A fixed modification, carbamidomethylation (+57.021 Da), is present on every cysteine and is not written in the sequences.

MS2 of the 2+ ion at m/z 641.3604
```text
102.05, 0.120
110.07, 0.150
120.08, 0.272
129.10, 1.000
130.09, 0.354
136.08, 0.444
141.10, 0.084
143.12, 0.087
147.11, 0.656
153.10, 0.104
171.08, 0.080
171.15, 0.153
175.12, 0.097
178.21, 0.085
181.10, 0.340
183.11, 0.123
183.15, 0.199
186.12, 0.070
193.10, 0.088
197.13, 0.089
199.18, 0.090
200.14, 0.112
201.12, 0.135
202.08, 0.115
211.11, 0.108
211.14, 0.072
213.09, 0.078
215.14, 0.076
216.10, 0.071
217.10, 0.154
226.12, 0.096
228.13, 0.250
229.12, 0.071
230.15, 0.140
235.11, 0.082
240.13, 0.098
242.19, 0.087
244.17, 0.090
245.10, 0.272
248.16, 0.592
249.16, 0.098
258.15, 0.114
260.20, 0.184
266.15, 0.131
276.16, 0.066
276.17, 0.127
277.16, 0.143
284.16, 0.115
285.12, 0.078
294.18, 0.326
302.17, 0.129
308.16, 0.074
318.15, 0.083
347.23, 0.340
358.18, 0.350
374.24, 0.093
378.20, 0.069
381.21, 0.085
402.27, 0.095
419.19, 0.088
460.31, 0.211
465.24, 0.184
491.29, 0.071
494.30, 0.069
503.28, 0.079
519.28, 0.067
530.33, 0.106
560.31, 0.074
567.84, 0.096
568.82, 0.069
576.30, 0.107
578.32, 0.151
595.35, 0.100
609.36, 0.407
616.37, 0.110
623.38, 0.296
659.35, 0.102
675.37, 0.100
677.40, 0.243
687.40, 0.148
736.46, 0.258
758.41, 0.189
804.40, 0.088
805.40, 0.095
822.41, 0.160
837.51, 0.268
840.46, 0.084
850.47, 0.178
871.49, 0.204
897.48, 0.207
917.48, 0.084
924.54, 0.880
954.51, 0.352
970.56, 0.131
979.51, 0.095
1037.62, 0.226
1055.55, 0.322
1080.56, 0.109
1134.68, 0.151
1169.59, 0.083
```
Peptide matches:
1. M[Oxidation]PISTIYIVTK	firm, 99%
Mods: oxidation on M1 | Molecular formula: C59H100N12O17S | Precursor mass error: +1.0 ppm | Observed mass: 1280.706 Da
Annotated peaks: 129.10 = y1-18 | 130.09 = y1-17 | 136.08 = Y immonium | 147.11 = y1 | 181.10 = b2-64 | 217.10 = a2 | 230.15 = y2-18 | 245.10 = b2 | 248.16 = y2 | 249.16 = y2+i | 284.16 = internal IST-18 | 294.18 = b3-64 | 302.17 = internal IST | 347.23 = y3 | 358.18 = b3 | 378.20 = internal TIY | 381.21 = b4-64 | 460.31 = y4 | 465.24 = internal STIY | 491.29 = internal TIYI | 567.84 = y10(2+) | 595.35 = b6-64 | 609.36 = parent-64(2+) | 623.38 = y5 | 659.35 = b6 | 675.37 = internal PISTIY | 736.46 = y6 | 758.41 = b7-64 | 804.40 = b7-18 | 822.41 = b7 | 837.51 = y7 | 871.49 = b8-64 | 917.48 = b8-18 | 924.54 = y8 | 970.56 = b9-64 | 1037.62 = y9 | 1134.68 = y10

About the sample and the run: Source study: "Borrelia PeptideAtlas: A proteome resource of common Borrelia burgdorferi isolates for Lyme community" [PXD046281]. Organism(s): Borreliella burgdorferi. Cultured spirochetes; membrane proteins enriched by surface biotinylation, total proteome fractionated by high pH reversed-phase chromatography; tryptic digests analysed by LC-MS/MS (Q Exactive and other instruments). Recorded for this sample: run type: fraction series; strain: B31-5A4; extract: total proteome, high pH reversed-phase fractionation; fraction: fraction 10.